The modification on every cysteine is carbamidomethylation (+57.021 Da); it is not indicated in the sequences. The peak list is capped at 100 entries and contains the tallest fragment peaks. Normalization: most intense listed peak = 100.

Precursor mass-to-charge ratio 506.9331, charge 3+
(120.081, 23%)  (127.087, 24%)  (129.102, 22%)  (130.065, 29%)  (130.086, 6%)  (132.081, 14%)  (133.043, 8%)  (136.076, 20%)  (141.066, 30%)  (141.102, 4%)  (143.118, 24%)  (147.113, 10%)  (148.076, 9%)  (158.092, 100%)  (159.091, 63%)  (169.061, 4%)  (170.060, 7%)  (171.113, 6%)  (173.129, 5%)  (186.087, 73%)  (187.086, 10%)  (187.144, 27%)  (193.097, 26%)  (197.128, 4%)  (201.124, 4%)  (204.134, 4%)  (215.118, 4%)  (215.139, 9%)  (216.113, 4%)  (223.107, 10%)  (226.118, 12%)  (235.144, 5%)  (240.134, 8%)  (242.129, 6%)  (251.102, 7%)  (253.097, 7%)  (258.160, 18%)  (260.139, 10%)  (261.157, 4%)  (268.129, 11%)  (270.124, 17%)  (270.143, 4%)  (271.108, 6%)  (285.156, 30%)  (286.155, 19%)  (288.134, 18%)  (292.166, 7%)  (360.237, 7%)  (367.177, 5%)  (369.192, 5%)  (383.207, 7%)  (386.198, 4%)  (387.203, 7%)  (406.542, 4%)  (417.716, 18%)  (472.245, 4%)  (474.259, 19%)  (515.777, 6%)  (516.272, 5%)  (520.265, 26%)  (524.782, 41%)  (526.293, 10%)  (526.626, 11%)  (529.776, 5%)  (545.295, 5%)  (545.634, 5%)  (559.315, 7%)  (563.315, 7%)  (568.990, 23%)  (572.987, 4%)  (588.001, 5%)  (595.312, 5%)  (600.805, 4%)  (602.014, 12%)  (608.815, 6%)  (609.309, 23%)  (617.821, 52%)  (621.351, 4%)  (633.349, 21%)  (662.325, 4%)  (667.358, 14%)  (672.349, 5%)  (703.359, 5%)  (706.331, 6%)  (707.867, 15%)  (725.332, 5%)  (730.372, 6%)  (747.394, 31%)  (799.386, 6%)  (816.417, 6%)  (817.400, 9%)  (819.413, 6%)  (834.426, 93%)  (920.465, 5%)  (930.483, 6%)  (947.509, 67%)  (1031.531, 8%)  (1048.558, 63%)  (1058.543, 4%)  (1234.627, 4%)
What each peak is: y1-H2O = 129.102, y1-NH3 = 130.086, C(cam) immonium = 133.043, AV-CO internal = 143.118, y1 = 147.113, a2 = 158.092, W immonium = 159.091, b2-NH3 = 169.061, AV internal = 171.113, LS-CO internal = 173.129, b2 = 186.087, TL-CO internal = 187.144, TL-H2O internal = 197.128, LS internal = 201.124, y2 = 204.134, TL internal = 215.139, VW-CO internal = 258.160, WT-CO internal = 260.139, b3-NH3 = 268.129, WT-H2O internal = 270.124, b3 = 285.156, VW internal = 286.155, WT internal = 288.134, y3 = 360.237, VWT-H2O internal = 369.192, VWT internal = 387.203, y7(2+) = 417.716, y8(2+) = 474.259, y9-H2O(2+) = 515.777, y9-NH3(2+) = 516.272, y4 = 520.265, y9(2+) = 524.782, y10-H2O(2+) = 608.815, y10-NH3(2+) = 609.309, y10(2+) = 617.821, y5 = 633.349, y11(2+) = 667.358, y6-NH3 = 730.372, y6 = 747.394, y7-H2O = 816.417, y7-NH3 = 817.400, y7 = 834.426, y8-NH3 = 930.483, y8 = 947.509, y9-NH3 = 1031.531, y9 = 1048.558, y10 = 1234.627
Proposed peptides: {"NAVWTLSNLCRGK": "confident"}
PTMs: only the fixed ones
Molecular formula: C65H107N21O19S
Monoisotopic mass: 1517.7773 Da
Error: +0.1 ppm
Intensity explained: 69%
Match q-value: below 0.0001
From protein: Importin subunit alpha (LOC113500906, A0A7E5WB24)
Residues: 217-229
Organism: Trichoplusia ni
Observed mass: 1517.777 Da
Residues the ladder does not order: N1-A2

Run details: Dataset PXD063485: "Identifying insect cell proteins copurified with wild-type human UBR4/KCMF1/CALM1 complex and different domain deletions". Sample: Trichoplusia ni. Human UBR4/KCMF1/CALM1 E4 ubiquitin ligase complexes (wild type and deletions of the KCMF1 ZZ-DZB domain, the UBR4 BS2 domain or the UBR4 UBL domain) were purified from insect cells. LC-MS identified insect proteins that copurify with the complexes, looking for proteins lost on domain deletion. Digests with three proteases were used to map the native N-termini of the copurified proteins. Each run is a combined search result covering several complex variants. Sample details: strain: High Five cells; material: purified recombinant human UBR4/KCMF1/CALM1 complex with copurified insect proteins; extract: HisTrap affinity and size-exclusion purification. The protease here was trypsin. The instrument was Orbitrap Exploris 480, and the fragmentation method was HCD.